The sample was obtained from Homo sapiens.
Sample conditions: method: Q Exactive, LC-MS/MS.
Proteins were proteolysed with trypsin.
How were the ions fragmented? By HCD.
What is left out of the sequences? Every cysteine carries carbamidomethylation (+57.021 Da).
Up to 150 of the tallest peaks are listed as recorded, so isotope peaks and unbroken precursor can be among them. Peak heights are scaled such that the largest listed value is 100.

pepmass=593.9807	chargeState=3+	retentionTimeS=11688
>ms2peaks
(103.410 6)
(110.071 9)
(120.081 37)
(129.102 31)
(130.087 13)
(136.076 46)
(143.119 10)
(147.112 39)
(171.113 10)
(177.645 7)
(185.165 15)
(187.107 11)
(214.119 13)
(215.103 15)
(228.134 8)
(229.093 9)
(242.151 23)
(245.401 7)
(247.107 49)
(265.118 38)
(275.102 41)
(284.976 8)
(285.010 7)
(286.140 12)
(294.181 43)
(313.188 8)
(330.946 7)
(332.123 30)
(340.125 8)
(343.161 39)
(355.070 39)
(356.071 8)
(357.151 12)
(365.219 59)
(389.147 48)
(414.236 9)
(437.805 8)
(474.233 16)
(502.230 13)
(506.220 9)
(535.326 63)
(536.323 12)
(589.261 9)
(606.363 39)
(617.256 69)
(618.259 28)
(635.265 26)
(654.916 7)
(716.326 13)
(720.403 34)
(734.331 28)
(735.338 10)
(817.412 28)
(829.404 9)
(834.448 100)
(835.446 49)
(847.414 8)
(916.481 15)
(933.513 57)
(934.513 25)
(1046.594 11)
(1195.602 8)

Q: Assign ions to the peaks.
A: 147.112 y1 +K, 294.181 y2 +F, 365.219 y3 +A, 535.326 y5 +GI, 606.363 y6 +A, 720.403 y7 +N, 834.448 y8 +N, 933.513 y9 +V, 1046.594 y10 +L, 635.265 b6, 734.331 b7 +V, 847.414 b8 +L, 129.102 y1-H2O, 130.087 y1-NH3, 817.412 y8-NH3, 916.481 y9-NH3, 275.102 b2-H2O, 332.123 b3-H2O, 389.147 b4-H2O, 502.230 b5-H2O, 617.256 b6-H2O, 716.326 b7-H2O, 829.404 b8-H2O, 265.118 a2, 143.119 int(GL-CO), 171.113 int(GL), 187.107 int(DV-CO), 214.119 int(VN), 215.103 int(DV), 228.134 int(GGL), 229.093 int(NN), 242.151 int(AGI), 286.140 int(GLD), 313.188 int(AGIA), 343.161 int(GGLD), 357.151 int(NNAG), 120.081 Imm-F, 136.076 Imm-Y, 618.259 b6-H2O iso1, 735.338 b7 iso1, 835.446 y8 iso1, 934.513 y9 iso1

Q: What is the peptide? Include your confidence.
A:
1) EYGGLDVLVNNAGIAFK 85%
2) EYGGLN(deam)VLVNNAAVAFK 5%

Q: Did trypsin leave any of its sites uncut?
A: The peptide contains none.

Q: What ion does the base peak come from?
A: Identity of m/z 834.448: y8 - the last 8 residues (NNAGIAFK), charge 1+.

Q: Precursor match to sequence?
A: The m/z calculates to 593.9807, so the error is 0.0 ppm.